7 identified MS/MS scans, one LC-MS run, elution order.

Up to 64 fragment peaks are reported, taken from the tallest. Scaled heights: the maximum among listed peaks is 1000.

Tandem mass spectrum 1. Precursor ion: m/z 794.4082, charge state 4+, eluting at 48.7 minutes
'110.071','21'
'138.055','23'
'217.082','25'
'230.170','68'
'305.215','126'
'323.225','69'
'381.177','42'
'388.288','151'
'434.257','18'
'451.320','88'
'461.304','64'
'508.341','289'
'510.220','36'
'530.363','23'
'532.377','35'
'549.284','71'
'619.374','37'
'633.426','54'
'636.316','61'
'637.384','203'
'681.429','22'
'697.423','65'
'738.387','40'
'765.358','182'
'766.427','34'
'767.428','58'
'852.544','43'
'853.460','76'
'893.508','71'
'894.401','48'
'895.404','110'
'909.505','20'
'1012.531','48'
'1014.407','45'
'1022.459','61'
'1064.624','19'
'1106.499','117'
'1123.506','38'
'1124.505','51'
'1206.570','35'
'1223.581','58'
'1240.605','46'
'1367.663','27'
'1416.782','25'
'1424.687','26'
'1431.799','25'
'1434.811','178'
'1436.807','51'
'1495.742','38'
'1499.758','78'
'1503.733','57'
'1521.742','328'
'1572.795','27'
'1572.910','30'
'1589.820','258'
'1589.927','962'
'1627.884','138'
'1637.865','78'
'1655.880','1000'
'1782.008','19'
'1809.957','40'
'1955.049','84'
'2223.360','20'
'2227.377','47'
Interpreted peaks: y1 +K[TMTpro] at 451.320, y2 +G at 508.341, y3 +E at 637.384, y4 +E at 766.427, y5 +S at 853.460, b1 +[TMTpro]-E at 434.257, b2 +D at 549.284, b3 +S at 636.316, b4 +E at 765.358, b5 +E at 894.401, b6 +Q at 1022.459, b7 +T at 1123.506, y3-H2O at 619.374, b9-NH3 at 1637.865, internal-PGPE at 381.177, internal-PGPEE at 510.220, internal-TVK[TMTpro] at 633.426, cleaved tag at 305.215, b7 M+1 at 1124.505
Suggested sequence: [TMTpro]-EDSEEQTVK[TMTpro]PGPEEGTSEEGK[TMTpro] (near certain)
Molecular formula: C115[13C]21H219N27[15N]6O52; Bond coverage: 12 of 20

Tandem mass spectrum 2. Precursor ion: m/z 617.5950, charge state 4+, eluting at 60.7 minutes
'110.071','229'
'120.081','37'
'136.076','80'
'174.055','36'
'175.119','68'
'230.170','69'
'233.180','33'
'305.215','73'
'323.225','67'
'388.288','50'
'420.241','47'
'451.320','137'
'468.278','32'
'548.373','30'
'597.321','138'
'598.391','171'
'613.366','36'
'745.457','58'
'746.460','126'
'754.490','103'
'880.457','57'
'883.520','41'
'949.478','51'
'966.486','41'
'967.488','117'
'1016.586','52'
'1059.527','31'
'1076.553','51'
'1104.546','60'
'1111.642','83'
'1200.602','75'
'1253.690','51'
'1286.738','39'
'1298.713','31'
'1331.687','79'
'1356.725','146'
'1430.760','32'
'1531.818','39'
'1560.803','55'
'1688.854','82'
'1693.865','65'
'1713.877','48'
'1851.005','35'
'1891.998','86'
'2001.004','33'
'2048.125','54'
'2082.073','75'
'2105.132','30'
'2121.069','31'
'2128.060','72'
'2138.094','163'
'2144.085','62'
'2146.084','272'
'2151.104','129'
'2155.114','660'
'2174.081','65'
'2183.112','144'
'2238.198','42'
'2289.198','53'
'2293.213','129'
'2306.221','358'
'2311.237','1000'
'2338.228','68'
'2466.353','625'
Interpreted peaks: y1 +R at 175.119, y3 +K[TMTpro]F at 754.490, y5 +FD at 1016.586, y8 +PNE at 1356.725, y11 +VC[Carbamidomethyl]K[TMTpro] at 2048.125, b1 +[TMTpro]-D at 420.241, b4 +VC[Carbamidomethyl]K[TMTpro] at 1111.642, b9 at 1713.877, imm. F at 120.081, cleaved tag at 305.215
Suggested sequence: [TMTpro]-DVC[Carbamidomethyl]K[TMTpro]PNEFDK[TMTpro]FR (very likely)
Molecular formula: C92[13C]21H178N22[15N]6O30S; Bond coverage: 5 of 11; Taxon: Rattus norvegicus

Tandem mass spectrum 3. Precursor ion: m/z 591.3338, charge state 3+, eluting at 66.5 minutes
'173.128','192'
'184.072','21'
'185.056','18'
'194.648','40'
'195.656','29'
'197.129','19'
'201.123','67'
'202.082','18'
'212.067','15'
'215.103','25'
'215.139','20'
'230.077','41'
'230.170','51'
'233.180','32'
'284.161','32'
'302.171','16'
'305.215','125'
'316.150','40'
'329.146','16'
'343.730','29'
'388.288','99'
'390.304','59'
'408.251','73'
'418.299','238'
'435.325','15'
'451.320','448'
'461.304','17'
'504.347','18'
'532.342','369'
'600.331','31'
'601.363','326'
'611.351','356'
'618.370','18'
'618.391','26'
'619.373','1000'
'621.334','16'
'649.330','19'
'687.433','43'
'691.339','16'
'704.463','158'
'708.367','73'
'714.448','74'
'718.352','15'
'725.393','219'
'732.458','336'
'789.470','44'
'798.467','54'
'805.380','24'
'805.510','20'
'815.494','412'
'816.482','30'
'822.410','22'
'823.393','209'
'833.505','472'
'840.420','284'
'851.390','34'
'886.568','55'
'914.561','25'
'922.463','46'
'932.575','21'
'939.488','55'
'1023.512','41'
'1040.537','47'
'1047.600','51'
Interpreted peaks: y1 +K[TMTpro] at 451.320, y2 +C[Carbamidomethyl] at 611.351, y3 +N at 725.393, y4 +D at 840.420, y5 +V at 939.488, y6 +T at 1040.537, b1 +[TMTpro]-I at 418.299, b2 +N at 532.342, b3 +S at 619.373, b4 +I at 732.458, b5 +T at 833.505, b6 +V at 932.575, b7 +D at 1047.600, y3-NH3 at 708.367, y4-H2O at 822.410, y4-NH3 at 823.393, y5-NH3 at 922.463, y6-NH3 at 1023.512, b3-H2O at 601.363, b4-H2O at 714.448, b5-H2O at 815.494, b5-NH3 at 816.482, b6-H2O at 914.561, a1 at 390.304, a2 at 504.347, a4 at 704.463, a5 at 805.510, internal-SI-CO at 173.128, internal-NS-H2O at 184.072, internal-IT-H2O at 197.129, internal-SI at 201.123, internal-NS at 202.082, internal-VD at 215.103, internal-IT at 215.139, internal-DN at 230.077, internal-SIT-H2O at 284.161, internal-SIT at 302.171, internal-TVD at 316.150, internal-VDN at 329.146, cleaved tag at 305.215
Suggested sequence: [TMTpro]-INSITVDNC[Carbamidomethyl]K[TMTpro] (near certain)
Molecular formula: C63[13C]14H132N16[15N]4O24S; Bond coverage: 9 of 9; Taxon: Rattus norvegicus

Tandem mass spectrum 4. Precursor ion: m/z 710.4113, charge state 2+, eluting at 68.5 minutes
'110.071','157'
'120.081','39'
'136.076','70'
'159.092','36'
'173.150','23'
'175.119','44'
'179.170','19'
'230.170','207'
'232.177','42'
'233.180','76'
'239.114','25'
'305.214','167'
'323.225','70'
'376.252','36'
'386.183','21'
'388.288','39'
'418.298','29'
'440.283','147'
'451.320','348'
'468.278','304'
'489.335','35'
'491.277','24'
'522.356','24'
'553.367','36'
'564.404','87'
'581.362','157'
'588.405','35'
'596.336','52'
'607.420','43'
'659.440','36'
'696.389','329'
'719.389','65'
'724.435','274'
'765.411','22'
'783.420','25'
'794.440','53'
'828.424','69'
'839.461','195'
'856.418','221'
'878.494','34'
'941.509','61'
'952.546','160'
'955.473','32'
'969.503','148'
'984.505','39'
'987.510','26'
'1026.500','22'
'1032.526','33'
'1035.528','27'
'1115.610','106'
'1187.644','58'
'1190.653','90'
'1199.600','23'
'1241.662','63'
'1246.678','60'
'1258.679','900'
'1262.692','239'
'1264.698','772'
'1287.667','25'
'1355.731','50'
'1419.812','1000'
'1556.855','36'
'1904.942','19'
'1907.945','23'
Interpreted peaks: y1 +K[TMTpro] at 451.320, y5 at 839.461, y6 +L at 952.546, b1 +[TMTpro]-Y at 468.278, b2 +L at 581.362, b6 at 969.503, y4-NH3 at 765.411, a1 at 440.283, a2 at 553.367, a6 at 941.509, precursor at 1419.812, imm. Y at 136.076, cleaved tag at 305.214
Suggested sequence: [TMTpro]-YLGM[Oxidation]PSK[TMTpro] (very likely)
Molecular formula: C52[13C]14H108N10[15N]4O17S; Bond coverage: 3 of 6; Taxon: Rattus norvegicus

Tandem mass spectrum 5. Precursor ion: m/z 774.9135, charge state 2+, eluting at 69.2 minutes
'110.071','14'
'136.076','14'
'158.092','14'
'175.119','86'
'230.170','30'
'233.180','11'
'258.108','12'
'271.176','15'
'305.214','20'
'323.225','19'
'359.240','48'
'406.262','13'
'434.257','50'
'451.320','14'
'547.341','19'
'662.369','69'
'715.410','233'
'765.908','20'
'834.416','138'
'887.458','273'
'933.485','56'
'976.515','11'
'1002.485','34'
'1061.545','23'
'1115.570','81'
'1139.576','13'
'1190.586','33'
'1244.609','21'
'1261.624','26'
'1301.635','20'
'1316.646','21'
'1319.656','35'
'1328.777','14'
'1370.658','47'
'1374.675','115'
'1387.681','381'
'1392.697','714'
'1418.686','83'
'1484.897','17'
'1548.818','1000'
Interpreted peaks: y1 +R at 175.119, y3 +AL at 359.240, y6 +VQE at 715.410, y8 +GD at 887.458, y9 +D at 1002.485, y10 +L at 1115.570, b1 +[TMTpro]-E at 434.257, b2 +L at 547.341, b3 +D at 662.369, b5 +GD at 834.416, b6 +V at 933.485, b7 +Q at 1061.545, b8 +E at 1190.586, b9 +A at 1261.624, y1-NH3 at 158.092, y2-NH3 at 271.176, a1 at 406.262, precursor-H2O++ at 765.908, precursor at 1548.818, cleaved tag at 305.214
Suggested sequence: [TMTpro]-ELDGDVQEALR (near certain)
Molecular formula: C59[13C]7H110N16[15N]2O24; Bond coverage: 9 of 10

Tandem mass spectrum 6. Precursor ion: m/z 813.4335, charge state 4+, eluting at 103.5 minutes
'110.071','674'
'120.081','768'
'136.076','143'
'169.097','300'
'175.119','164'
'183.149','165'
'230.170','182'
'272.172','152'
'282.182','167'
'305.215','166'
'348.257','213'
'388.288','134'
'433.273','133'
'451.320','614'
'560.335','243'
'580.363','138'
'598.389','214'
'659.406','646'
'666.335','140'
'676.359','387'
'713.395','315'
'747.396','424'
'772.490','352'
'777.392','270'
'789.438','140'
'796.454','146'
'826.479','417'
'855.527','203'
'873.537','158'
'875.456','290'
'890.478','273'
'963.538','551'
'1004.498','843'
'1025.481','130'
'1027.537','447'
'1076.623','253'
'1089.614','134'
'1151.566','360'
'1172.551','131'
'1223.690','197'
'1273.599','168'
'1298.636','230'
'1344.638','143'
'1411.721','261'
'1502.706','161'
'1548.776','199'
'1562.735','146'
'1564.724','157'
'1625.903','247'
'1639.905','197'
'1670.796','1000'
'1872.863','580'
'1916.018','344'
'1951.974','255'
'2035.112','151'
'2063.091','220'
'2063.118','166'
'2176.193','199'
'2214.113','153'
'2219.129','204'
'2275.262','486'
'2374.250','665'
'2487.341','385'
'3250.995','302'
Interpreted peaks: y1 +R at 175.119, y2 +P at 272.172, y5 +QHE at 666.335, y8 +LMD at 1025.481, y9 +F at 1172.551, y10 +T at 1273.599, y11 +A at 1344.638, y13 +SA at 1502.706, y15 +PA at 1670.796, y18 +PAL at 1951.974, b3 +[TMTpro]-GPT at 560.335, b4 +V at 659.406, b5 +L at 772.490, b6 +T at 873.537, b8 +ES at 1089.614, b6-H2O at 855.527, internal-LPA at 282.182, imm. H at 110.071, imm. F at 120.081, cleaved tag at 305.215
Suggested sequence: [TMTpro]-GPTVLTESPLPALPASAATFLMDQHEPR (near certain)
Molecular formula: C139[13C]7H233N35[15N]2O44S; Bond coverage: 15 of 27; Taxon: Rattus norvegicus

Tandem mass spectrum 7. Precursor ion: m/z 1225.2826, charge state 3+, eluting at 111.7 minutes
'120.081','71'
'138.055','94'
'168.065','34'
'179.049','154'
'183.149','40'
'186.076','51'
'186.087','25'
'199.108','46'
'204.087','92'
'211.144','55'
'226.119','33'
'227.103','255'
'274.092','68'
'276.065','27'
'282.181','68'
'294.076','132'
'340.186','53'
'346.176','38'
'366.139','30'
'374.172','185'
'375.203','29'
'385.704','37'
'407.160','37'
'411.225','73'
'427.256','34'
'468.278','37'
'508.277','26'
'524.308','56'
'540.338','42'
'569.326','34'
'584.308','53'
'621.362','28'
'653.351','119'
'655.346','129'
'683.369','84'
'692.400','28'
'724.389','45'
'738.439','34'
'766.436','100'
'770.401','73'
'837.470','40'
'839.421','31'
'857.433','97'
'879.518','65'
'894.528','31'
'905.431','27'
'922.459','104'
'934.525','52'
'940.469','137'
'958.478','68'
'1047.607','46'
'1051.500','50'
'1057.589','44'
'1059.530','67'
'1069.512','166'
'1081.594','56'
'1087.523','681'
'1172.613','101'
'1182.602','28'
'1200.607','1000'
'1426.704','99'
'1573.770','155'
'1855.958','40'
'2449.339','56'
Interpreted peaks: y1 +C[Carbamidomethyl] at 179.049, y2 +D at 294.076, y3 +L at 407.160, b1 +[TMTpro]-Y at 468.278, b2 +T at 569.326, b3 +N at 683.369, b4 +S at 770.401, b5 +S at 857.433, b6 +T at 958.478, b7 +E at 1087.523, b8 +I at 1200.607, b10 +PE at 1426.704, b11 +F at 1573.770, y2-H2O at 276.065, b5-H2O at 839.421, b6-H2O at 940.469, b7-H2O at 1069.512, b8-H2O at 1182.602, a7 at 1059.530, a8 at 1172.613, internal-IP-CO at 183.149, internal-AN at 186.087, internal-PE-CO at 199.108, internal-IP at 211.144, internal-PE at 227.103, internal-PIA at 282.181, internal-EIP at 340.186, internal-PEF at 374.172, internal-NFL at 375.203, internal-IAPE at 411.225, internal-EIAL at 427.256, internal-PIAPE at 508.277, internal-PEIAL at 524.308, internal-PEFPI at 584.308, internal-PIAPEI at 621.362, internal-PEIALE at 653.351, internal-PEFPIA at 655.346, imm. F at 120.081
Suggested sequence: [TMTpro]-YTNSSTEIPEFPIAPEIALELLMAANFLDC[Carbamidomethyl] (very likely)
Molecular formula: C160[13C]7H258N34[15N]2O52S2; Bond coverage: 13 of 29

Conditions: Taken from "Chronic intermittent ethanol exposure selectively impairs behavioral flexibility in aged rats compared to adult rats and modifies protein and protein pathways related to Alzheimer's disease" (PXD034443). The sample was obtained from Rattus norvegicus. Hippocampus homogenized in 8 M urea/HEPES by sonication, reduced with TCEP, alkylated with iodoacetamide, trypsin digested; TMTpro labelled, fractionated, phosphopeptides enriched for phospho runs; analysed on Q Exactive HF. Recorded for this sample: material: hippocampus; time: young adult (8 weeks old at start); tmt mix: ethanol gavage and water gavage rats; fraction: 7. Protein digestion was performed with trypsin. Analysis was carried out on Q Exactive HF.